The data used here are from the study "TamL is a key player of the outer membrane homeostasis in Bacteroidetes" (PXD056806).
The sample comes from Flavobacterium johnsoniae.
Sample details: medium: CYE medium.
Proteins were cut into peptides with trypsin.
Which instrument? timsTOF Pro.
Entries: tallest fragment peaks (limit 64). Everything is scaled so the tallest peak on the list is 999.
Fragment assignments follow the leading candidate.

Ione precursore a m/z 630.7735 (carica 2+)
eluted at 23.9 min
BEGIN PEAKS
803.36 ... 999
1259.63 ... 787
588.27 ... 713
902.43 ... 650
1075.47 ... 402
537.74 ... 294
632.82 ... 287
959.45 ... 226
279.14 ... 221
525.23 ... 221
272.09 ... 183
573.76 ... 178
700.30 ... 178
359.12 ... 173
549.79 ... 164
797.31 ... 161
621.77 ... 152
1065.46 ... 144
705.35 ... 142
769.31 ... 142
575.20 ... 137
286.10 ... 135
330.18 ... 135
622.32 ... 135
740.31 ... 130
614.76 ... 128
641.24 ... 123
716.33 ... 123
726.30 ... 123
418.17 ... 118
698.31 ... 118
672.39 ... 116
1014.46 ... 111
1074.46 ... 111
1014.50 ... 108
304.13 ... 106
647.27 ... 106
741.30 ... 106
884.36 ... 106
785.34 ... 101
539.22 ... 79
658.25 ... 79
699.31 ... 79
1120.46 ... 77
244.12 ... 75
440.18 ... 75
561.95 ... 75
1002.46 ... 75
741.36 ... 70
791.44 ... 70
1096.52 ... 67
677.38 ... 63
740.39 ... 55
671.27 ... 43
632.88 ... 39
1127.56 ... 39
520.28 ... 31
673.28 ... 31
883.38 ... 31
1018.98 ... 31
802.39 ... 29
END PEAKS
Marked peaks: 359.12 b4, 440.18 b5-H2O, 537.74 y9^2, 588.27 y4, 621.77 parent-H2O^2, 673.28 b7, 698.31 y5-H2O, 699.31 y5-NH3, 716.33 y5, 785.34 y6-H2O, 803.36 y6, 902.43 y7, 959.45 y8, 1074.46 y9
Candidates, best first: {"DAN[Deamidated]GVSQYYDK": "secure"}
Mods: deamidation on N3; Explained intensity: 38%; Bonds covered: 6 of 10; Protein match: SusC-like TonB-dependent receptor (Fjoh_3127, A5FF77); Stretches of unproven order: D1-A2, Y8-K11